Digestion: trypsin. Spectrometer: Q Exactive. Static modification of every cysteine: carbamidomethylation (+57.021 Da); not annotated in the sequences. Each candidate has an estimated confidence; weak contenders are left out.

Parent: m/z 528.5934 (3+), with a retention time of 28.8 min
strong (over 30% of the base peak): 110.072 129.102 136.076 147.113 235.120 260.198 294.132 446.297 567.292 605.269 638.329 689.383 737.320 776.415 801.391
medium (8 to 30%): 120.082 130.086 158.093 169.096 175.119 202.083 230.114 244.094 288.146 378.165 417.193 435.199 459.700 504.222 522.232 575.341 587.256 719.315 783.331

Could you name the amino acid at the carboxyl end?
It is lysine (K).

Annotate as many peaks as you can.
{"H immonium": 110.072, "y1-H2O": 129.102, "y7": 776.415, "b2": 235.120, "y1": 147.113, "y2": 260.198, "y6": 689.383, "b7": 737.320, "b6-H2O": 605.269, "y4": 446.297, "y1-NH3": 130.086, "internal NE": 244.094, "b3-H2O": 288.146, "b5": 522.232, "b5-H2O": 504.222, "b7-H2O": 719.315, "y5": 575.341, "b4-H2O": 417.193, "b4": 435.199, "internal SN": 202.083, "internal PA": 169.096}

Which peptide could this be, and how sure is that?
HPAESTNASNESVLK
How sure: 99%
Close rivals: none

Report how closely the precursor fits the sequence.
With a calculated m/z of 528.5935, the error comes to -0.2 ppm.

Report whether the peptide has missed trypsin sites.
No.

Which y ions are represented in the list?
y1, y2, y4, y5, y6 and y7.

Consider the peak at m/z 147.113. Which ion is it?
m/z 147.113 is identified as y1, representing the last residue (K), charge 1+.